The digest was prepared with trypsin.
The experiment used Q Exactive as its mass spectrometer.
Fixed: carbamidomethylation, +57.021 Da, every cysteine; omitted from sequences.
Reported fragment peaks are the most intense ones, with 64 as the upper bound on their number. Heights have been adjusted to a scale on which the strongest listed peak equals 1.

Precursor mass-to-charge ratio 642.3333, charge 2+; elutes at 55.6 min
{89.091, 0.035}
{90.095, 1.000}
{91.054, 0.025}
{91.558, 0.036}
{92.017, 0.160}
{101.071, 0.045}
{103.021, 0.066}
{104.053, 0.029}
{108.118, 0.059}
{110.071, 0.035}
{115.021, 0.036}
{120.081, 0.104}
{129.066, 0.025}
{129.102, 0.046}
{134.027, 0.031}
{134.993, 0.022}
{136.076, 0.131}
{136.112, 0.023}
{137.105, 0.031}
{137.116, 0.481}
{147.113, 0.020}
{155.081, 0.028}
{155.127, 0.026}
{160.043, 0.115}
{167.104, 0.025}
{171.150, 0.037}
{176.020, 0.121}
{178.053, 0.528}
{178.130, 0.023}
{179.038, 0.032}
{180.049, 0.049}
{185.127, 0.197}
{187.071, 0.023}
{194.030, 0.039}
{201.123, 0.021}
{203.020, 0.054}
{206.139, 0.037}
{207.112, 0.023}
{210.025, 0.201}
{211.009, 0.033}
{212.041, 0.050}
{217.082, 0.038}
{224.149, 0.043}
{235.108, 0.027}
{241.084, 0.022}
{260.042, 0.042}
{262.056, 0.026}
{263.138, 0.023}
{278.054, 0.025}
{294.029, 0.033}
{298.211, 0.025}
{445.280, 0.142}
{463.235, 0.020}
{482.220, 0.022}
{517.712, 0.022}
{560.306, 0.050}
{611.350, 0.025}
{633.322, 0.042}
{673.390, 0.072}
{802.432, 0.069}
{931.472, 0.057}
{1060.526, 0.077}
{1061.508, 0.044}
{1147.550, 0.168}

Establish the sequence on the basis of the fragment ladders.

The 2+ precursor ion, m/z 642.3333, has neutral mass 1282.652 Da.

Starting from water plus a proton (19.018), the y series reads from the C-terminus:
y1 185.127: +166.109 = R(+10.01)
y2 298.211: +113.084 = L/I
y3 445.280: +147.069 = F
y4 560.306: +115.026 = D
y5 673.390: +113.084 = L/I
y6 802.432: +129.042 = E
y7 931.472: +129.040 = E
y8 1060.526: +129.054 = E
y9 1147.550: +87.024 = S
The gap from the last y ion to the whole peptide (MH+) is 136.11, which corresponds to K(+8.01)

Assigned peptide K(+8.01)SEEEIDFLR(+10.01), theoretical mass 1282.652 Da. Caveat: nothing in these steps tells L from I.

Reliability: 99%
Ions assigned: immonium F (120.081); y1+ (185.127); b2-H2O+ (206.139); b2+ (224.149); y2+ (298.211); y3+ (445.280); y4+ (560.306); prec-H2O++ (633.322); y5+ (673.390); y6+ (802.432); y7+ (931.472); y8+ (1060.526); y9+ (1147.550)